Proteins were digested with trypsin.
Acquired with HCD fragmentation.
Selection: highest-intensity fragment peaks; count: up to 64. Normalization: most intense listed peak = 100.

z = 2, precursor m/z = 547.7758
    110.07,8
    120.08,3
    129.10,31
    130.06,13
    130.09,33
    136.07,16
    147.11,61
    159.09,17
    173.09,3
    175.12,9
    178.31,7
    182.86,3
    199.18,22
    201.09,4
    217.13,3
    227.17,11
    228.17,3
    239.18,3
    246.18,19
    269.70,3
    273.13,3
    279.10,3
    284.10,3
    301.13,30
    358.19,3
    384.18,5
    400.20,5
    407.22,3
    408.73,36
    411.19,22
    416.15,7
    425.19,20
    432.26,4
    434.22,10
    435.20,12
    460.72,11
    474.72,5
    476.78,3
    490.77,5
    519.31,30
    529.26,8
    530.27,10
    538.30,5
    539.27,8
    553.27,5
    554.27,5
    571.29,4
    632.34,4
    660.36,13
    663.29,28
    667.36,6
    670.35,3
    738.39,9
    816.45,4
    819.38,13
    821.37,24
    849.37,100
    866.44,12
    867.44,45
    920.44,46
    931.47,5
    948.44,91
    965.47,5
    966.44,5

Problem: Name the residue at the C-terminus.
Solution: Lysine [K].

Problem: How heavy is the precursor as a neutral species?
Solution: 1093.537 Da, which is the difference m/z − 1.00728 multiplied by 2.

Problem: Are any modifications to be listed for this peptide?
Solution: No, none to report.

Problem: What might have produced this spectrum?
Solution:
1. YDRPMWVK - 0.99

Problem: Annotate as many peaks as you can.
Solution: y1 +K (147.11), y2 +V (246.18), y3 +W (432.26), y5 +PM (660.36), y6 +R (816.45), y6++ (408.73), y7 +D (931.47), b2 +YD (279.10), b3 +R (435.20), b5 +PM (663.29), b6 +W (849.37), b6++ (425.19), b7 +V (948.44), b7++ (474.72), y1-H2O (129.10), y1-NH3 (130.09), y2-H2O (228.17), a6 (821.37), a7 (920.44), prec-NH3++ (539.27), imm(Y) (136.07), imm(W) (159.09)

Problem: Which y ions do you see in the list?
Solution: y1, y2, y3, y5, y6 and y7.

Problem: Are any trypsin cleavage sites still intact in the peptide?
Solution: The peptide contains none.